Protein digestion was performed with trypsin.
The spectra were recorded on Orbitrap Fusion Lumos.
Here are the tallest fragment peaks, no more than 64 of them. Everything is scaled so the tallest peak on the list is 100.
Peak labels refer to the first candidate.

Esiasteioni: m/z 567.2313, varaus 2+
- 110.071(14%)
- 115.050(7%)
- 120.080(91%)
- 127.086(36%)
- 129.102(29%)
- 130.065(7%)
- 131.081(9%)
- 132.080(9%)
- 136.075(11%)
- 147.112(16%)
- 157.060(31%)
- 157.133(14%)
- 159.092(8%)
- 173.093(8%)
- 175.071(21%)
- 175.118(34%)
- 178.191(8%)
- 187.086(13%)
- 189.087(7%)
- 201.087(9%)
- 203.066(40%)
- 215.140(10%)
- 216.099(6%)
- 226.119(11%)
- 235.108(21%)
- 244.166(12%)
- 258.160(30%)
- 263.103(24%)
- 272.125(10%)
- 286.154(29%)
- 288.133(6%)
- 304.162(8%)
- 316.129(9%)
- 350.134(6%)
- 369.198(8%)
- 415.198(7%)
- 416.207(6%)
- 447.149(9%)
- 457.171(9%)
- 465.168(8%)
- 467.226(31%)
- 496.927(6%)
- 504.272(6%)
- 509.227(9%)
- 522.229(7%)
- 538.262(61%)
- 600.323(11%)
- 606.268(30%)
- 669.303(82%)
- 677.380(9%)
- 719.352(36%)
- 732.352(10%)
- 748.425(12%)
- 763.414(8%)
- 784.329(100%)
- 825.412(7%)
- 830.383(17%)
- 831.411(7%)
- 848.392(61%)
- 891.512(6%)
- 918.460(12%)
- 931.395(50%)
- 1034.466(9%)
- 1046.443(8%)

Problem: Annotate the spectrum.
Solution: immonium F 120.080, immonium Y 136.075, a2+ 175.071, y1+ 175.118, b2+ 203.066, int(AY) 235.108, int(DF) 263.103, y2-H2O+ 286.154, y2+ 304.162, b3+ 350.134, b4-H2O+ 447.149, y3+ 467.226, y4+ 538.262, y5+ 669.303, y6+ 784.329, y7+ 931.395

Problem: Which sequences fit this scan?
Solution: SDFDMAYER
P(correct): 0.99
Alternatives: none close
Further peaks fit a co-eluting peptide: VWELGGC[+57.0215]ANK/2 at m/z 567.27, with y1+ 147.112, b3+ 415.198, y6+ 606.268, y7+ 719.352, y8+ 848.392, y9+ 1034.466